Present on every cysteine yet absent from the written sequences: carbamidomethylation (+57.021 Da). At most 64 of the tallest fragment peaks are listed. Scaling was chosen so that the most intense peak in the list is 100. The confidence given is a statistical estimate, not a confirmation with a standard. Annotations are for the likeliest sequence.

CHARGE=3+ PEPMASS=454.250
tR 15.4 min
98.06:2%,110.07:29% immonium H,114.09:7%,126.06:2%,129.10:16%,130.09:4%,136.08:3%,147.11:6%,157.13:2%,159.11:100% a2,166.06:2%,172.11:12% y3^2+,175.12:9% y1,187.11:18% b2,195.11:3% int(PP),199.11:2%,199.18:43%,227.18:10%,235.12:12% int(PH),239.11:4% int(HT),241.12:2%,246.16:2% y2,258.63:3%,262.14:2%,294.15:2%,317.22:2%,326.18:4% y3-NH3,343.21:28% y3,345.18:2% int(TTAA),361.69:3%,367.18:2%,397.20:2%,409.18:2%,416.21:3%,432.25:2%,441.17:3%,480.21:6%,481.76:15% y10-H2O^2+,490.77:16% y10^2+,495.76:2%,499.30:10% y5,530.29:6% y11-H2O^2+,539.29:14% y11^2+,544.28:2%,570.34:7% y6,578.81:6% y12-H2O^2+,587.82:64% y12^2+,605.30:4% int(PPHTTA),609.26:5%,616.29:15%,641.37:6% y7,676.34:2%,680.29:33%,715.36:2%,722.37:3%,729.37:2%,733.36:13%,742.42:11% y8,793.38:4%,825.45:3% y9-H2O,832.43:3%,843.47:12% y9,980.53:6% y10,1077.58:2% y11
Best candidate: SVPPHTTAAGVPAR
Assignment confidence: near certain, 99%
Could also be: -
PTMs: none; Chemical formula: C59H97N19O18; Intensity explained: 65%; From protein: Serine acetyltransferase (cysE, A0A6L9JLP2); Taxon: Photorhabdus laumondii; Observed mass: 1359.728 Da; Stretches of unproven order: S1-V2, G10-V11

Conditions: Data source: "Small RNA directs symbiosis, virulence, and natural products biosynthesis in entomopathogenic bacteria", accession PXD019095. The sample was sourced from Photorhabdus laumondii. The digest was prepared with trypsin. The measurements were made on Q Exactive.